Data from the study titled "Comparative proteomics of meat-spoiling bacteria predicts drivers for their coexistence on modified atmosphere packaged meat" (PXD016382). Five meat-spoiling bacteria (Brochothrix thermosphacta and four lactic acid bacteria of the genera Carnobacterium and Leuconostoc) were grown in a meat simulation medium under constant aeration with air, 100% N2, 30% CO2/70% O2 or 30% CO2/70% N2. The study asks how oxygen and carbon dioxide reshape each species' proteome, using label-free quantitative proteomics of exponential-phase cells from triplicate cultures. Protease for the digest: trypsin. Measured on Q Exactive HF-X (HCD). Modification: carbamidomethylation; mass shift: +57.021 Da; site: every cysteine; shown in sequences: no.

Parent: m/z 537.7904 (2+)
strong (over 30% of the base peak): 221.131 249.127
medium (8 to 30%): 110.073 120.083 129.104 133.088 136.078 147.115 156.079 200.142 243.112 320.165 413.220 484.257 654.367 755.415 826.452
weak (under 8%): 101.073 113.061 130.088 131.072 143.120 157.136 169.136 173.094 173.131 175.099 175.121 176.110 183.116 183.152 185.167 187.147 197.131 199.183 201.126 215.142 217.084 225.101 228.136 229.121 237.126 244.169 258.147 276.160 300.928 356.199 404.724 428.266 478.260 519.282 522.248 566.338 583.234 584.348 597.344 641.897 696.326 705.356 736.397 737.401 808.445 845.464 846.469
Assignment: TFATGIAGISH (near certain)
Modified residues: none; Elemental formula: C48H75N13O15; Mass error: +14.6 ppm; Bond coverage: 9 of 10; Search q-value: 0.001; Cleavage: one end was not made by the enzyme; Order taken from the database: T1-F2
Assignments: 110.073 is imm. H | 120.083 is imm. F | 156.079 is y1 | 173.094 is int. AT | 173.131 is int. IS-CO | 183.116 is int. IS-H2O | 201.126 is int. IS | 221.131 is a2 | 225.101 is y2-H2O | 243.112 is y2 | 249.127 is b2 | 258.147 is int. GIS | 320.165 is b3 | 356.199 is y3 | 404.724 is y9-H2O++ | 413.220 is y4 | 478.260 is y10-H2O++ | 484.257 is y5 | 597.344 is y6 | 654.367 is y7 | 737.401 is y8-H2O | 755.415 is y8 | 808.445 is y9-H2O | 826.452 is y9